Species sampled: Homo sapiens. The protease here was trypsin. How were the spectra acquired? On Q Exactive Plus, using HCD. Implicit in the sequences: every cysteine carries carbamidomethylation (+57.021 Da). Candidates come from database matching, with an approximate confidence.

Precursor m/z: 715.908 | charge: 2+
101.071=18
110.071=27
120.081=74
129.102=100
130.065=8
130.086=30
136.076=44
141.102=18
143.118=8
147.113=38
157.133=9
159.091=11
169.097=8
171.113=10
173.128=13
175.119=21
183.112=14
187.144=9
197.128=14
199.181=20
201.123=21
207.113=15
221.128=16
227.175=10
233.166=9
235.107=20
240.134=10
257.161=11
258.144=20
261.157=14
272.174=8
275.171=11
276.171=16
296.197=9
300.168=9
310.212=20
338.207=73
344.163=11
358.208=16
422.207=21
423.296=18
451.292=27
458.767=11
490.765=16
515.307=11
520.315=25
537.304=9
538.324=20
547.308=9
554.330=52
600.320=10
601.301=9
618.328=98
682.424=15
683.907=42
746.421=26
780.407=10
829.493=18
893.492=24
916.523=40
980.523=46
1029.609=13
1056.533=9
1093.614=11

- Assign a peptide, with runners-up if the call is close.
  {"[-17.0265]-QLLLSFKPVM[+15.9949]QK": "99%"}

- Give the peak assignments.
  129.102 y1-H2O, 618.328 y5, 120.081 immonium F, 338.207 b3, 554.330 y5-CH4SO, 980.523 y8, 683.907 parent-CH4SO++, 916.523 y8-CH4SO, 147.113 y1, 130.086 y1-NH3, 451.292 b4, 746.421 y6, 520.315 b5-H2O, 893.492 y7, 201.123 LS internal, 422.207 y3, 258.144 y2-NH3, 310.212 a3, 199.181 LL-CO internal, 235.107 SF internal, 538.324 b5, 829.493 y7-CH4SO, 101.071 immonium Q, 423.296 a4, 490.765 y8++, 358.208 y3-CH4SO, 276.171 FK internal, 682.424 y6-CH4SO, 207.113 b2-H2O, 197.128 a2, 183.112 LS-H2O internal, 173.128 LS-CO internal, 1029.609 y9-CH4SO, 1093.614 y9, 515.307 y9-CH4SO++, 275.171 y2, 344.163 PVM[+15.9949] internal, 257.161 y2-H2O, 458.767 y8-CH4SO++, 227.175 LL internal, 547.308 y9++, 601.301 y5-NH3